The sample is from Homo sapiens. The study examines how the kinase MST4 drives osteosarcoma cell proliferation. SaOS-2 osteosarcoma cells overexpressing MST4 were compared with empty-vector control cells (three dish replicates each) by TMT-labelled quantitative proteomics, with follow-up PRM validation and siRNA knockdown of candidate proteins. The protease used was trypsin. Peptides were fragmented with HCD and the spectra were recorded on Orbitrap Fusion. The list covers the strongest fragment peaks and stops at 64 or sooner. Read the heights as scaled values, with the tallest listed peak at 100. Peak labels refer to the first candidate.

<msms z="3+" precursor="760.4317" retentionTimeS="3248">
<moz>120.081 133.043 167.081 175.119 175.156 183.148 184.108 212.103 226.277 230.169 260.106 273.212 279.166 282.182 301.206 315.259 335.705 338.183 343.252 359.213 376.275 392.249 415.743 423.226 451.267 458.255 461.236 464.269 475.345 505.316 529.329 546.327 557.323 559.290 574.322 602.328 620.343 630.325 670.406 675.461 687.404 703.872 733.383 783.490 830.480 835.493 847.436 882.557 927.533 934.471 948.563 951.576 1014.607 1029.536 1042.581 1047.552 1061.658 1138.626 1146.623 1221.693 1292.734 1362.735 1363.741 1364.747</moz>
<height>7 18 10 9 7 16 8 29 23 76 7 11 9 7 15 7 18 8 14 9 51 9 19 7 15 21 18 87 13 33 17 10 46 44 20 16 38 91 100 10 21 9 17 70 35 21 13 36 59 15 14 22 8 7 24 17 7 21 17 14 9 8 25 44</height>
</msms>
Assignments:
- immonium C(cam), 133.043
- internal PN-CO, 184.108
- internal PN, 212.103
- cleaved tag, 230.169
- internal VC(cam), 260.106
- y1, 376.275
- y5++, 415.743
- internal PPID, 423.226
- b2, 458.255
- y6++, 464.269
- y2, 505.316
- a3, 529.329
- b3, 557.323
- y3-H2O, 602.328
- y3, 620.343
- b4, 670.406
- b5, 783.490
- y5, 830.480
- b6, 882.557
- y6, 927.533
- b7, 1042.581
- y8, 1138.626
- b9-NH3, 1221.693
Top candidate: (tmt)-NNVLIVC(cam)VPNPPIDEK(tmt)
Match probability: 0.99
Modified residues: a TMT 6/10/11-plex tag on the N-terminus, carbamidomethylation on C7 and a TMT 6/10/11-plex tag on K16 | Monoisotopic mass: 2278.2761 Da | Precursor error: -1.2 ppm | Cleavages seen: 12 of 15 | Protein match: Nuclear pore complex protein Nup50 (NUP50, Q9UKX7) | Protein positions: 422-437 | Precursor neutral mass: 2278.273 Da | Stretches of unproven order: N1-N2, P9-N10, P12-I13